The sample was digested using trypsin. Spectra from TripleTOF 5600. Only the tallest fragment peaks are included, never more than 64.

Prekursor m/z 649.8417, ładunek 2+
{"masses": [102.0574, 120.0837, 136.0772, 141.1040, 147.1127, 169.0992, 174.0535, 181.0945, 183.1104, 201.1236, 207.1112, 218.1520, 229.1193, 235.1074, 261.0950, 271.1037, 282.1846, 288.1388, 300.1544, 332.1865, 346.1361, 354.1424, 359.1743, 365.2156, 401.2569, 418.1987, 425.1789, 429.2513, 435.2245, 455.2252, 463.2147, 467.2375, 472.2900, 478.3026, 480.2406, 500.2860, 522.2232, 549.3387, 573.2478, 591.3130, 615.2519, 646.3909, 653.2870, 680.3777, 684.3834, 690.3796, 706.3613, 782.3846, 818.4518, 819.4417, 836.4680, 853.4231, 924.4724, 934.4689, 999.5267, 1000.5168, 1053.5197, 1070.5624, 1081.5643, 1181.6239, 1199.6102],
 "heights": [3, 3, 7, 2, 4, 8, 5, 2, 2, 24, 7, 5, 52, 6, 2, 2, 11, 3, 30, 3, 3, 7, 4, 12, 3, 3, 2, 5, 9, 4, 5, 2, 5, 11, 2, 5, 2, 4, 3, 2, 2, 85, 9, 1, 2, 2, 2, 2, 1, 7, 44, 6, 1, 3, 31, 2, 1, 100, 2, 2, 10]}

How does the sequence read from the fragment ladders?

With m/z 649.8417 and charge 2+, the precursor has a neutral mass of 1297.669 Da.

y series read C-terminus first; origin at water plus a proton (19.018):
y1 147.1127: +128.0949 = K
y2 218.1520: +71.0393 = A
y3 365.2156: +147.0636 = F
y4 478.3026: +113.0870 = L/I
y5 549.3387: +71.0361 = A
y6 646.3909: +97.0522 = P
y7 836.4680: +190.0771 = W(+3.99)
y8 999.5267: +163.0587 = Y
y9 1070.5624: +71.0357 = A
y10 1199.6102: +129.0478 = E
MH+ minus the last y ion: 99.07 = V

Stepping through the b ions from the N-terminus, beginning from a proton (1.007):
b2 229.1193: +228.1120 = a gap that could be D + L/I, or E + V, or M + P
b3 300.1544: +71.0351 = A
b4 463.2147: +163.0603 = Y
b5 653.2870: +190.0723 = W(+3.99)
b? 934.4689: +281.1819 = unidentified residues
How far from the last b ion to MH+ minus water? 346.20 = unidentified residues

Result: VEAYW[+3.9949]PALFAK, 1297.671 Da (calculated). Caveat: nothing in these steps tells L from I.

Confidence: 0.90
Peak assignments:
imm. F 120.0837
imm. Y 136.0772
y(1) 147.1127
a(2) 201.1236
AY-CO internal 207.1112
y(2) 218.1520
b(2) 229.1193
AY internal 235.1074
b(3) 300.1544
YW[+3.9949] internal 354.1424
y(3) 365.2156
AYW[+3.9949] internal 425.1789
PALF internal 429.2513
a(4) 435.2245
b(4) 463.2147
y(4) 478.3026
PALFA internal 500.2860
y(5) 549.3387
y(10)-H2O(2+) 591.3130
y(6) 646.3909
b(5) 653.2870
y(7)-NH3 819.4417
y(7) 836.4680
b(8) 934.4689
y(8) 999.5267
y(9) 1070.5624
y(10) 1199.6102